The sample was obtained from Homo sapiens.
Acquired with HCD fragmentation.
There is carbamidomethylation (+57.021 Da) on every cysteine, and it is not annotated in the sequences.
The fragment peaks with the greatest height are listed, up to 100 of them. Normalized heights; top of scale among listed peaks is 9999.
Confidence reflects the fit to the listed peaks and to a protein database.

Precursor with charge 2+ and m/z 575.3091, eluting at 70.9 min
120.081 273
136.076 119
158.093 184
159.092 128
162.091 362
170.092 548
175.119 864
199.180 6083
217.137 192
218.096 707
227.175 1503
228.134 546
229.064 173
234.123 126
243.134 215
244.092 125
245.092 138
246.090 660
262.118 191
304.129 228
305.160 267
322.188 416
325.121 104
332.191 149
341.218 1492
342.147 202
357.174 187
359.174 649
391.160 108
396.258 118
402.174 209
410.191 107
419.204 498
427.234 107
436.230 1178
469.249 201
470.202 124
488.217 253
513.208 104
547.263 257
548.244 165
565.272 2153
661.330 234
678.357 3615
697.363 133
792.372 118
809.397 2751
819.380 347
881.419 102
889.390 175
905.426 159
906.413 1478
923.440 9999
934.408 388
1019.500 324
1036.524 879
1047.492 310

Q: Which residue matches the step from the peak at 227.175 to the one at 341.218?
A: The peaks are 114.043 apart, matching asparagine (N) with residue mass 114.043.

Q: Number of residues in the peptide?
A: Its length is 9 residues.

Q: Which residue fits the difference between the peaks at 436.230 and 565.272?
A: Observed 129.042, residue mass 129.043, matched to glutamate (E).

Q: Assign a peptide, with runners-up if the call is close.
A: LINMLENFR (99%)

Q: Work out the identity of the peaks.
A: 923.440 y7+ | 199.180 a2+ | 678.357 y5+ | 809.397 y6+ | 565.272 y4+ | 227.175 b2+ | 341.218 b3+ | 906.413 y7-NH3+ | 436.230 y3+ | 1036.524 y8+ | 175.119 y1+ | 218.096 int(NM-CO) | 246.090 int(NM) | 359.174 int(INM) | 228.134 int(IN) | 419.204 y3-NH3+ | 322.188 y2+ | 1019.500 y8-NH3+ | 120.081 imm F | 305.160 y2-NH3+ | 547.263 y4-H2O+ | 488.217 int(NMLE) | 661.330 y5-NH3+ | 243.134 int(LE) | 262.118 int(NF) | 357.174 int(LEN) | 158.093 y1-NH3+ | 548.244 y4-NH3+ | 905.426 y7-H2O+ | 697.363 b6-NH3+ | 234.123 int(NF-CO) | 244.092 int(EN) | 792.372 y6-NH3+ | 391.160 int(ENF)